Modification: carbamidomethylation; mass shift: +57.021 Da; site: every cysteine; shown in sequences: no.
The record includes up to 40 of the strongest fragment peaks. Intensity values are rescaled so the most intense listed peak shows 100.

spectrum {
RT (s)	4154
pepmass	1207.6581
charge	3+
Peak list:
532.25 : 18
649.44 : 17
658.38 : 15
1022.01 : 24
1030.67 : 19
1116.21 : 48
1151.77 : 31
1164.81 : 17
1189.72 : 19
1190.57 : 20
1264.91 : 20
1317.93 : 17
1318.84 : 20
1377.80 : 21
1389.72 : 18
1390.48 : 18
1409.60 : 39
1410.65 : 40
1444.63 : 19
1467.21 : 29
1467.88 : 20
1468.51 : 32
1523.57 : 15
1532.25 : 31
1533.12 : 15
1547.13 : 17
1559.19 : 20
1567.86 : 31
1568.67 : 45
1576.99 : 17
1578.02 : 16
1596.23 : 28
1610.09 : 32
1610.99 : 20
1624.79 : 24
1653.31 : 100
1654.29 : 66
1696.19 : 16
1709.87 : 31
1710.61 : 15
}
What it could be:
1. CDVIAEGVVEATRQVGLTLPLVVRLEGTNVDLGK: low, 60%
Peaks accounted for:
mz,ion
1653.31,b31++
1116.21,y32+++
1409.60,b26++
1610.09,y15
1567.86,y30++
1709.87,b32++
1532.25,y29++
1467.21,y28++
1022.01,y29+++
1610.99,y15 isotope
1389.72,y26++

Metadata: Sampled organism(s): Bacillus subtilis subsp. subtilis str. 168. The proteins underwent trypsin digestion. Precursor fragmentation: CID. Low-resolution MS/MS; allow 0.5 m/z on fragment masses.